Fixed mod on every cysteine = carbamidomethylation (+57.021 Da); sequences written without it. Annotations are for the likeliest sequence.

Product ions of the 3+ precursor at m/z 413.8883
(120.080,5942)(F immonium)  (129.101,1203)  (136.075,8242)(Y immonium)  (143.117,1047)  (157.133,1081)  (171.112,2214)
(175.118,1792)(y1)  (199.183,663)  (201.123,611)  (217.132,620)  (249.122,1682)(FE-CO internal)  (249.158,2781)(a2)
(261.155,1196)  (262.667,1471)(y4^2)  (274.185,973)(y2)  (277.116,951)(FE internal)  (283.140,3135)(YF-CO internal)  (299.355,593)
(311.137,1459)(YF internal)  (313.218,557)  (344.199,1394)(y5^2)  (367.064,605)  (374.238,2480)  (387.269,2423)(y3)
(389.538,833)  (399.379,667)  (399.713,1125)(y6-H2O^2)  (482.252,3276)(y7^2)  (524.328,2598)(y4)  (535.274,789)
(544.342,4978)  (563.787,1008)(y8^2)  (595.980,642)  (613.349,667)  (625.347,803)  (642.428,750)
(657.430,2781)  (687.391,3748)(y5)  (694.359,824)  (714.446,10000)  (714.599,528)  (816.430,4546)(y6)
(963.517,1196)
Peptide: IYFEYHLVR - 99%
Theoretical neutral mass: 1238.6448 Da | Matched intensity: 56% | Cleavages seen: 8 of 8 | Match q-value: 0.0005 | Measured neutral mass: 1238.643 Da | Residues the ladder does not order: none

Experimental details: The digest was prepared with trypsin. The measurements used Orbitrap Exploris 480 as the mass spectrometer and HCD for fragmentation.